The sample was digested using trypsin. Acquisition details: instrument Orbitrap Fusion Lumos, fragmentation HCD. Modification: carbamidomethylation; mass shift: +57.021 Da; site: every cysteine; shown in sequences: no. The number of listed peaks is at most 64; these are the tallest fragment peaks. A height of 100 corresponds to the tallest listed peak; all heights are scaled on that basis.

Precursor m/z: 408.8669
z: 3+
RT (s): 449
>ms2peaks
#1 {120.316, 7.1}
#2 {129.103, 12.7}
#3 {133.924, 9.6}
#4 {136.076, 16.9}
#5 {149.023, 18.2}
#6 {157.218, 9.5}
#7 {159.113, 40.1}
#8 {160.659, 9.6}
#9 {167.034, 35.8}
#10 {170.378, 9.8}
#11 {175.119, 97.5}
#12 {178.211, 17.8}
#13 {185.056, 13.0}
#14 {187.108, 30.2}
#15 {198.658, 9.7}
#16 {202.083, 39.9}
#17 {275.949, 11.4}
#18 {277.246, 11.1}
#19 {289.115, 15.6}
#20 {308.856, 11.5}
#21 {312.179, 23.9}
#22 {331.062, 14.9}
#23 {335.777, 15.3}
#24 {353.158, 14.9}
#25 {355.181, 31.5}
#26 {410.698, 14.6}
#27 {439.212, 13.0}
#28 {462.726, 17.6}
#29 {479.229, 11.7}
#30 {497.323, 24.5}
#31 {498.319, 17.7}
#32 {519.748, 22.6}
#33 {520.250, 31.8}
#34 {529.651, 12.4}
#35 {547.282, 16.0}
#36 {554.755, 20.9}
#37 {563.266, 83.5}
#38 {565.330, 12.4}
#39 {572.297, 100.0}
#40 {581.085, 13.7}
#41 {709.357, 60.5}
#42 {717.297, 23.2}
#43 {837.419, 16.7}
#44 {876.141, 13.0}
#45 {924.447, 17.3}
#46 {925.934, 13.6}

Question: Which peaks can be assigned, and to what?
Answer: 175.119 (y1) | 312.179 (y2) | 572.297 (y4) | 709.357 (y5) | 355.181 (y5^2+) | 837.419 (y6) | 924.447 (y7) | 462.726 (y7^2+) | 519.748 (y8^2+) | 563.266 (y9^2+) | 187.108 (b2) | 410.698 (y6-NH3^2+) | 554.755 (y9-NH3^2+) | 159.113 (a2) | 202.083 (int. SN) | 289.115 (int. SNS) | 353.158 (int. SQH) | 136.076 (immonium Y)

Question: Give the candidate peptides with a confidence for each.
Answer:
#1 VSNSQHYPHR (prob. 0.99)

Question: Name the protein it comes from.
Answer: Histone-lysine N-methyltransferase SETD5 (SETD5, Q9C0A6), residues 1408 to 1417.

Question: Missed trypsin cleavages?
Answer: No site was missed.

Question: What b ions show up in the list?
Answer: b2.

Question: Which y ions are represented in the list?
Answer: y1, y2, y4, y5, y6, y7, y8 and y9.